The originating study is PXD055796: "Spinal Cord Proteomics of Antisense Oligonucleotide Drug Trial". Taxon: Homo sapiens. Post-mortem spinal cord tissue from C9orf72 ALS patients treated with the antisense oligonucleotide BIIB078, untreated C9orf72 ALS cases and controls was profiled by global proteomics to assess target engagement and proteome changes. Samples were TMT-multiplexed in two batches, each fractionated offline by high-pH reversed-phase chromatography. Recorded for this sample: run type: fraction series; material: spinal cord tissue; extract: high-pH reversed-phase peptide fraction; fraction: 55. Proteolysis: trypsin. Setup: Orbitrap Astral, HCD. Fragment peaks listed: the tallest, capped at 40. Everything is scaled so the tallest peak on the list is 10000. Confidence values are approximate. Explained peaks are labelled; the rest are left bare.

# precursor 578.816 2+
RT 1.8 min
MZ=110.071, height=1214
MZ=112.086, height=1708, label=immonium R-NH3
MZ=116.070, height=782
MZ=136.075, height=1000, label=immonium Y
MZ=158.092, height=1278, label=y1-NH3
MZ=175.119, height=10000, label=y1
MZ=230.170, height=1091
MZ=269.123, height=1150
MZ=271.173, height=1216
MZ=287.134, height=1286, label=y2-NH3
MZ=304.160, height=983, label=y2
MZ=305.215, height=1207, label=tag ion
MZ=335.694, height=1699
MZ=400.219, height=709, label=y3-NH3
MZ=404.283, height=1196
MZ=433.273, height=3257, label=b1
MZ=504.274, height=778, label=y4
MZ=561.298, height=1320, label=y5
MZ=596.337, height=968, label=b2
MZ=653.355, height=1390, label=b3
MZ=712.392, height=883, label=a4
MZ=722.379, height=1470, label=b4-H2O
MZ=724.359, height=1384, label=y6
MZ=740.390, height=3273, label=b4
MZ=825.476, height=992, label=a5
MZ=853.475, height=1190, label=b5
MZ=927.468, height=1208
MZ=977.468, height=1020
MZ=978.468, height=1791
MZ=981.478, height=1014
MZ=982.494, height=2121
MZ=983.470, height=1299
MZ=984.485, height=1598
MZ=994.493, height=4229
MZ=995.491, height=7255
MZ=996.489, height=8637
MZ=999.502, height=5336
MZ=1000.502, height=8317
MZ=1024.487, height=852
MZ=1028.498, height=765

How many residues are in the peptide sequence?
The peptide has 7 residues.

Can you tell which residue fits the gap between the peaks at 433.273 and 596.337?
The match is tyrosine (Y): gap 163.064, residue mass 163.063.

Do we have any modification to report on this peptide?
Yes - a TMTpro tag on the N-terminus.

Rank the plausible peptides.
[+304.2071]-QYGSLER
Estimated confidence: 0.99
Lower-ranked matches: none in contention

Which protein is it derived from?
Protein kinase C and casein kinase substrate in neurons protein 1 (PACSIN1, Q9BY11), residues 76 to 82.

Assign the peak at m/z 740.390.
m/z 740.390 is b4: the first 4 residues (QYGS), charge 1+.

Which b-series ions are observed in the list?
b1, b2, b3, b4 and b5.